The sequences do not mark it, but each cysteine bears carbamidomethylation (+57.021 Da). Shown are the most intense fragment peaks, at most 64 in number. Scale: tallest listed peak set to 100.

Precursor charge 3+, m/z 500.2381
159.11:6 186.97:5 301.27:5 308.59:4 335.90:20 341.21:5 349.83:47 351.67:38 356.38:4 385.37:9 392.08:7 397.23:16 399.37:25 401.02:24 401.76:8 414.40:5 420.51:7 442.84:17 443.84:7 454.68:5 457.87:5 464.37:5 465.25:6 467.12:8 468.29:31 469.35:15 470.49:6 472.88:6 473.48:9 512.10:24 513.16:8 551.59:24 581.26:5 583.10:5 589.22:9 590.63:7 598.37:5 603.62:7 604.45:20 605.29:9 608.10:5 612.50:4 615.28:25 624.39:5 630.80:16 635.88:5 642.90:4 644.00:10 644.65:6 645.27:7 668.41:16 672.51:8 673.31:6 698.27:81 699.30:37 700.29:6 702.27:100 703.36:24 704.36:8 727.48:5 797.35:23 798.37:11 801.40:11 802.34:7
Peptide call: HYGPGWVSM(+15.99)ANAGK(+8.01)
Reliability: 0.99
Modified residues: oxidation on M9 and a heavy SILAC label on K14; Monoisotopic mass: 1497.6914 Da; Mass error: +0.7 ppm; Backbone bonds with an ion: 6 of 13; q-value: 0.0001; Species: Homo sapiens; Order taken from the database: H1-G5, N11-K14
Marked peaks: {"y4+": 397.23, "y5+": 468.29, "y6+": 615.28, "y7+": 702.27, "y7++": 351.67, "y8+": 801.40, "b5+": 512.10, "b6+": 698.27, "b6++": 349.83, "b7+": 797.35, "b7++": 399.37, "b8++": 442.84, "b10++": 551.59, "imm(W)": 159.11, "b5+ iso1": 513.16, "b6+ iso1": 699.30, "y7+ iso1": 703.36, "b7+ iso1": 798.37, "y8+ iso1": 802.34}

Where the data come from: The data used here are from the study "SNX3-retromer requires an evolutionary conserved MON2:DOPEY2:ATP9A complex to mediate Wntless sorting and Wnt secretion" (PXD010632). The material is from Homo sapiens. The study identifies interaction partners of the retromer-associated sorting nexin SNX3 in human cells to understand how SNX3-retromer sorts the Wnt chaperone Wntless. GFP, GFP-SNX3 and GFP-SNX12 expressing RPE-1 cells were SILAC-labelled, immunoisolated with GFP traps, pooled and analysed together in one multiplexed LC-MS/MS dataset. Experimental condition: strain: RPE-1; material: cell lysate; extract: GFP nanotrap immunoprecipitation; silac channels: GFP (light), GFP-SNX3 (medium), GFP-SNX12 (heavy). Proteins were cut into peptides with trypsin. Spectra were recorded on LTQ Orbitrap Velos using CID fragmentation. Fragments were measured at unit resolution, so match them within 0.5 m/z.